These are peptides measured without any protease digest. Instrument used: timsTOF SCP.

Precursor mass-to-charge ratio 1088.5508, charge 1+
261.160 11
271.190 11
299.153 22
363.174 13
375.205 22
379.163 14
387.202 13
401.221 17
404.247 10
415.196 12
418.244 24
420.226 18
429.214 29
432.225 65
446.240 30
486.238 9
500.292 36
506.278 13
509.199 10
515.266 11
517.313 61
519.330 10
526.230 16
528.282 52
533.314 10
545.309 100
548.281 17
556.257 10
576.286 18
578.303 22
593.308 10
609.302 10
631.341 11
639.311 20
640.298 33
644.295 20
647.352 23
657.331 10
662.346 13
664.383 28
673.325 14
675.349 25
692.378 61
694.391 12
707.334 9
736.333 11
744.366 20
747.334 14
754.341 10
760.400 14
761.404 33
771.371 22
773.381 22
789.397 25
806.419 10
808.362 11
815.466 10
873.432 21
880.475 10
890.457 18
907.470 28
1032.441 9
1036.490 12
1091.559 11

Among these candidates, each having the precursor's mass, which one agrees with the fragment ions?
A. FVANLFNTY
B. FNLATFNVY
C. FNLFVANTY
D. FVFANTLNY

Chosen: A (FVANLFNTY). The number of matched b and y ions is 7 for A, 3 for B, 4 for C and 1 for D.

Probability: 0.99
Peak annotations: y5 at 657.331, y6 at 771.371, b4 at 432.225, b5 at 545.309, b6 at 692.378, b7 at 806.419, b8 at 907.470, y3-H2O at 379.163, y4-H2O at 526.230, y5-H2O at 639.311, y5-NH3 at 640.298, y6-NH3 at 754.341, b4-NH3 at 415.196, b5-NH3 at 528.282, b6-NH3 at 675.349, b7-NH3 at 789.397, a5 at 517.313, a6 at 664.383, internal NLF at 375.205, internal ANLF at 446.240